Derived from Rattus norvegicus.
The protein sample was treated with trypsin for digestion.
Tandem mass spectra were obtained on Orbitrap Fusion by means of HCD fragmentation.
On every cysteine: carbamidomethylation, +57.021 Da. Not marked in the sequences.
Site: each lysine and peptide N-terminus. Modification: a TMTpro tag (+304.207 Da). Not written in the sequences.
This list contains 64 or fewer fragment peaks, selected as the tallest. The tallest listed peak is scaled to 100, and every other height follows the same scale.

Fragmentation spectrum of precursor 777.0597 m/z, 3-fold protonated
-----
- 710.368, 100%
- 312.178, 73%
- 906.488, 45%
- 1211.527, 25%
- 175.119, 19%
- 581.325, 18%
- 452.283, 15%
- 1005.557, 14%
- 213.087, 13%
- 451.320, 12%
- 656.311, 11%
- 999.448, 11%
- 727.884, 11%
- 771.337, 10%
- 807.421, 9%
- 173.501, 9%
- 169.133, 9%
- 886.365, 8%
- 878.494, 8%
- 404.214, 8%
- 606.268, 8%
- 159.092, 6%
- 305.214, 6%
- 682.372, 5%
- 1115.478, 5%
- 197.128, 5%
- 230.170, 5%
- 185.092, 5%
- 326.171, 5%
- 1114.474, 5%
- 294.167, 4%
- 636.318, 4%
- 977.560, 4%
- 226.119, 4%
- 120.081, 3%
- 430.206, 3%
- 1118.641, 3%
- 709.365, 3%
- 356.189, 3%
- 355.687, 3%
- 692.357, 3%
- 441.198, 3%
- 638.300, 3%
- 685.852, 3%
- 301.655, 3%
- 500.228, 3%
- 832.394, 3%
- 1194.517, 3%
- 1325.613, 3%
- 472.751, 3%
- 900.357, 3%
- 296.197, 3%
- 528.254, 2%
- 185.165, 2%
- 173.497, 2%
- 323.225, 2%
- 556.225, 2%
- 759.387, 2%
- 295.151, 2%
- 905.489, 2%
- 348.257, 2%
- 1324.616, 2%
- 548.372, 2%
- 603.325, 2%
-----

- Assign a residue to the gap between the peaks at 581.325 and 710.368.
  The difference is 129.043, which corresponds to glutamate (E), residue mass 129.043.

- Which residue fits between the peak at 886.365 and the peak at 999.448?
  With a residue mass of 113.084, leucine or isoleucine (L/I) matches the gap of 113.083.

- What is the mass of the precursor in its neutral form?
  From (m/z − 1.00728) × 3 we get 2328.157 Da.

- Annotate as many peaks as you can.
  175.119: y1 +R, 312.178: y2 +H, 528.254: y4 +TD, 656.311: y5 +Q, 771.337: y6 +D, 886.365: y7 +D, 999.448: y8 +L, 500.228: y8²⁺, 1114.474: y9 +D, 1211.527: y10 +P, 606.268: y10²⁺, 1324.616: y11 +L, 452.283: b1 +F, 581.325: b2 +E, 710.368: b3 +E, 807.421: b4 +P, 906.488: b5 +V, 1005.557: b6 +V, 1118.641: b7 +L, 294.167: y2-H2O, 295.151: y2-NH3, 638.300: y5-H2O, 692.357: b3-H2O, 682.372: a3, 878.494: a5, 977.560: a6, 169.133: internal PV-CO, 185.092: internal PD-CO, 197.128: internal PV, 213.087: internal PD, 296.197: internal PVV, 326.171: internal EPV, 441.198: internal PDLD, 556.225: internal PDLDD, 120.081: F immonium, 305.214: whole tag, 1115.478: y9 isotope, 1325.613: y11 isotope

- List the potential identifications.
  FEEPVVLPDLDDQTDHR
Confidence: 0.99

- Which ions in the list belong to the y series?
  y1, y2, y4, y5, y6, y7, y8, y9, y10 and y11.

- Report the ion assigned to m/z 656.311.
  Peak m/z 656.311 -> y5: the last 5 residues (QTDHR), charge 1+.

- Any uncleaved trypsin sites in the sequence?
  No site was missed.

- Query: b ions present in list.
  b1, b2, b3, b4, b5, b6 and b7.